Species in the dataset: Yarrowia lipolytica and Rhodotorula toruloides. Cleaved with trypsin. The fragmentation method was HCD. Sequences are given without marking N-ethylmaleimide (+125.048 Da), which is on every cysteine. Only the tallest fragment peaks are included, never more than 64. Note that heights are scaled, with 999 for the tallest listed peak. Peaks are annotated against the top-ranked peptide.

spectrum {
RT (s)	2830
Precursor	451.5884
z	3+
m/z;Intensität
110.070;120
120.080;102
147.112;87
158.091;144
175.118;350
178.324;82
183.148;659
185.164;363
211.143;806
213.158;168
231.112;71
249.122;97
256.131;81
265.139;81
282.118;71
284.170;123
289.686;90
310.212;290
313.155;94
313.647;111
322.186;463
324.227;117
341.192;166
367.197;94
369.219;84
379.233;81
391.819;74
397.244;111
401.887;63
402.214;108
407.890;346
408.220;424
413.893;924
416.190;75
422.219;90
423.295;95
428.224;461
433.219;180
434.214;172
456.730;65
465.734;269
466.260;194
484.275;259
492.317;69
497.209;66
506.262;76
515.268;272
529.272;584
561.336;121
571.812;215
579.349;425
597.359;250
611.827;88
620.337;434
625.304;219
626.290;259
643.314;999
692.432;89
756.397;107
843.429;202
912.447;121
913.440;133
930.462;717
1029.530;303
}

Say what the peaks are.
147.112 is y1, 284.170 is y2, 341.192 is y3, 428.224 is y4, 529.272 is y5, 265.139 is y5(2+), 643.314 is y6, 756.397 is y7, 843.429 is y8, 422.219 is y8(2+), 930.462 is y9, 465.734 is y9(2+), 1029.530 is y10, 515.268 is y10(2+), 571.812 is y11(2+), 620.337 is y12(2+), 413.893 is y12(3+), 211.143 is b2, 324.227 is b3, 423.295 is b4, 597.359 is b6, 256.131 is y5-H2O(2+), 625.304 is y6-H2O, 626.290 is y6-NH3, 313.155 is y6-H2O(2+), 313.647 is y6-NH3(2+), 912.447 is y9-H2O, 913.440 is y9-NH3, 456.730 is y9-H2O(2+), 506.262 is y10-H2O(2+), 611.827 is y12-NH3(2+), 492.317 is b5-H2O, 579.349 is b6-H2O, 692.432 is b7-H2O, 183.148 is a2, 185.164 is LV-CO internal, 213.158 is LV internal, 282.118 is SGH internal, 310.212 is PLV internal, 397.244 is PLVS internal, 484.275 is PLVSS internal, 110.070 is imm(H)

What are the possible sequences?
#1 LPLVSSINTSGHK - 99%